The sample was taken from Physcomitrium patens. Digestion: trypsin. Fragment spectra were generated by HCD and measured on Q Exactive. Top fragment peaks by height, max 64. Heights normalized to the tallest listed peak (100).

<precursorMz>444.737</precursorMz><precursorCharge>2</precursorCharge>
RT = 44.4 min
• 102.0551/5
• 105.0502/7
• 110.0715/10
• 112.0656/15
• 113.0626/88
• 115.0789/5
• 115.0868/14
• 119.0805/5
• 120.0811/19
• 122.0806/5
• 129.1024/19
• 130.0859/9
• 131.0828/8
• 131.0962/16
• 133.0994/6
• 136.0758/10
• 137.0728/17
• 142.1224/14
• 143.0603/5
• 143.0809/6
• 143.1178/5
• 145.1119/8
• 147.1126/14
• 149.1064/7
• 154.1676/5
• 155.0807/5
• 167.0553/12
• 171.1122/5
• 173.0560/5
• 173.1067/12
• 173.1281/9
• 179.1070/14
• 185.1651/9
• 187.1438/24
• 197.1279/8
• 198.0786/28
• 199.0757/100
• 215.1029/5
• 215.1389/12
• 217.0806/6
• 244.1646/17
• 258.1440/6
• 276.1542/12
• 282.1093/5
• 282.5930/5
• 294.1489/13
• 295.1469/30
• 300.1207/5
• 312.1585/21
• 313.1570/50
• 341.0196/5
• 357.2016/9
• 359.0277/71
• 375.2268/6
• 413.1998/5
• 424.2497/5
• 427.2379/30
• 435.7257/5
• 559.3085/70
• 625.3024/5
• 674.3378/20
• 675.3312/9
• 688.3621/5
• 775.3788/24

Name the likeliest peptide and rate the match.
#1 ITDPSVEK	99%

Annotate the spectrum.
147.1126 is y1 | 276.1542 is y2 | 375.2268 is y3 | 559.3085 is y5 | 674.3378 is y6 | 775.3788 is y7 | 215.1389 is b2 | 129.1024 is y1-H2O | 130.0859 is y1-NH3 | 258.1440 is y2-H2O | 197.1279 is b2-H2O | 312.1585 is b3-H2O | 187.1438 is a2 | 435.7257 is parent-H2O++ | 282.1093 is internal-DPS-H2O | 300.1207 is internal-DPS | 413.1998 is internal-PSVE | 102.0551 is imm E

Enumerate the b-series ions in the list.
b2.